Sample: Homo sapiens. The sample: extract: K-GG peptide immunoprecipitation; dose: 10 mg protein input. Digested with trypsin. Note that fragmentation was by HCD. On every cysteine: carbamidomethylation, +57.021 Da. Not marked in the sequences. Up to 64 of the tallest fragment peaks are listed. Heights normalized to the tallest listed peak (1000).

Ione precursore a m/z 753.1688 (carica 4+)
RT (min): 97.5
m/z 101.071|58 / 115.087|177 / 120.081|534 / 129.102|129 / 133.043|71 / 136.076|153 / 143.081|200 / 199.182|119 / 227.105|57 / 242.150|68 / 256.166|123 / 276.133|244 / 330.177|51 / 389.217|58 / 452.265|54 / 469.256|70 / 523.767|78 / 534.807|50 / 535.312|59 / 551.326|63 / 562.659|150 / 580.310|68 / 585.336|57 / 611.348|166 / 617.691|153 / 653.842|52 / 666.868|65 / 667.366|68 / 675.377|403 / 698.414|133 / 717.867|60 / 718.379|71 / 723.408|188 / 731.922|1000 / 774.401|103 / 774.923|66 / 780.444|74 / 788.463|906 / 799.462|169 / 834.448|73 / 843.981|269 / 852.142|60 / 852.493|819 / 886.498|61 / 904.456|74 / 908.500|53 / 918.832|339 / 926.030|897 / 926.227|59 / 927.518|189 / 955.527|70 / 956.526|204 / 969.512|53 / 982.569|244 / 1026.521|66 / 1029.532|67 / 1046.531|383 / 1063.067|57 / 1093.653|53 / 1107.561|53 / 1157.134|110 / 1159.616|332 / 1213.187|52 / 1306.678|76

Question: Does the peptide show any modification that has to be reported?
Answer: No, none to report.

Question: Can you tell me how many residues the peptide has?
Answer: 27 amino acid residues.

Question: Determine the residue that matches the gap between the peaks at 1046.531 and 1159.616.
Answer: The residue mass of leucine or isoleucine (L/I) is 113.084, which matches the gap of 113.085.

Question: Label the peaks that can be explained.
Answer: {"y4": 551.33, "y6 +TA": 723.41, "y11++": 611.35, "y12++ +Q": 675.38, "y13++ +L": 731.92, "y14++ +L": 788.46, "y15++ +Q": 852.49, "y16++ +F": 926.03, "y16+++": 617.69, "y17++ +I": 982.57, "y21++": 1213.19, "y24+++ +SNK": 918.83, "y25+++ +I": 956.53, "b2 +AA": 143.08, "b3 +I": 256.17, "b6 +SNK": 585.34, "b7 +I": 698.41, "b8 +T": 799.46, "b9 +S": 886.50, "b10 +C": 1046.53, "b10++": 523.77, "b11 +I": 1159.62, "b11++": 580.31, "b12 +F": 1306.68, "b12++": 653.84, "b13++ +Q": 717.87, "b14++ +L": 774.40, "y1-H2O": 129.10, "y12-NH3++": 666.87, "y15-NH3++": 843.98, "a2": 115.09, "int QL": 242.15, "int FQ": 276.13, "int SNK": 330.18, "int IFQ": 389.22, "imm Q": 101.07, "imm F": 120.08, "imm C(cam)": 133.04, "y12-NH3++ iso1": 667.37}

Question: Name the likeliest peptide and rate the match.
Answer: AAISNKITSCIFQLLQEAGIKTAFTRK 0.99

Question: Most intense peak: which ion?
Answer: The signal at m/z 731.922 is annotated y13++: the last 13 residues (LQEAGIKTAFTRK), charge 2+.

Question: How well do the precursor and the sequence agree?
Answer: A theoretical m/z of 753.1693 puts the error at -0.7 ppm.

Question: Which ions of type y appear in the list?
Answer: y4, y6, y11, y12, y13, y14, y15, y16, y17, y21, y24 and y25.